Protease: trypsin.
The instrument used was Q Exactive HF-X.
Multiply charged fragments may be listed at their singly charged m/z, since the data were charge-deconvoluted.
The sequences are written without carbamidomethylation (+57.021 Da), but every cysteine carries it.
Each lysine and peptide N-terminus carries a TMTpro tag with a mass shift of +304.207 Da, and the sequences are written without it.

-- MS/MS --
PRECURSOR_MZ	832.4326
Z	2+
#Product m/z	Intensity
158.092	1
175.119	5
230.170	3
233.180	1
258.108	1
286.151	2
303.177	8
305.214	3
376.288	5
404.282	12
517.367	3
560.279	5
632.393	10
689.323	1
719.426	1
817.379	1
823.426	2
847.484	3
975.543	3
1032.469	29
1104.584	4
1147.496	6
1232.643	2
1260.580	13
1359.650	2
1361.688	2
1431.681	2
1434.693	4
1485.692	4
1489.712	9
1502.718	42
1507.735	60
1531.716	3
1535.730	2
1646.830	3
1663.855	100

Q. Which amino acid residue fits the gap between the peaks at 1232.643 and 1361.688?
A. The residue mass of glutamate (E) is 129.043, which matches the gap of 129.045.

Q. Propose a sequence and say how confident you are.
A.
* VIDSQQEQEQR	99%

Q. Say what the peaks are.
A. 158.092 -> y1-NH3 | 175.119 -> y1 | 286.151 -> y2-NH3 | 303.177 -> y2 | 305.214 -> cleaved tag | 376.288 -> a1 | 404.282 -> b1 | 517.367 -> b2 | 560.279 -> y4 | 632.393 -> b3 | 689.323 -> y5 | 719.426 -> b4 | 817.379 -> y6 | 823.426 -> parent-H2O++ | 847.484 -> b5 | 975.543 -> b6 | 1032.469 -> y8 | 1104.584 -> b7 | 1147.496 -> y9 | 1232.643 -> b8 | 1260.580 -> y10 | 1361.688 -> b9 | 1663.855 -> parent

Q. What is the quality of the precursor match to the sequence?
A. The expected m/z is 832.4322, making the error +0.5 ppm.

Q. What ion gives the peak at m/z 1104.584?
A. At m/z 1104.584: b7, corresponding to the first 7 residues (VIDSQQE), charge 1+.